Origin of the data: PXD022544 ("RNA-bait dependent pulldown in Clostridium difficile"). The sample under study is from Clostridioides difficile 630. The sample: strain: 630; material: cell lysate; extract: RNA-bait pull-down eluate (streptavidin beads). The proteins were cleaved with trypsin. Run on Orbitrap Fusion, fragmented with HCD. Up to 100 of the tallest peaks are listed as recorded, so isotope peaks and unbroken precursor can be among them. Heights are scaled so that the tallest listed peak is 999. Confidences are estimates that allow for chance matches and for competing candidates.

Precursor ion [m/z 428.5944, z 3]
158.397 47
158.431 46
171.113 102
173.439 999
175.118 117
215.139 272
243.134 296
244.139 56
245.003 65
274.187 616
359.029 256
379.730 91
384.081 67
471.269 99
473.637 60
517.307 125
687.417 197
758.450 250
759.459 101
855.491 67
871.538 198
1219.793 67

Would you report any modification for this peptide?
No, none to report.

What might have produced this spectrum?
AVLELAGLKDVR - 99%

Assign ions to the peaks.
274.19	y(2)
243.13	int(LE)
215.14	int(LE-CO)
758.45	y(7)
871.54	y(8)
687.42	y(6)
517.31	y(4)
175.12	y(1)
171.11	b(2)
759.46	y(7) M+1
379.73	y(7)(2+)
244.14	int(LE) M+1

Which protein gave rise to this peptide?
Small ribosomal subunit protein uS5 (rpsE, Q18CH3), residues 116 to 127.

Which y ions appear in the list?
y1, y2, y4, y6, y7 and y8.

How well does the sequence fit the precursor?
m/z (calc) = 428.5942; error = +0.4 ppm.

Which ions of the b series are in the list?
b2.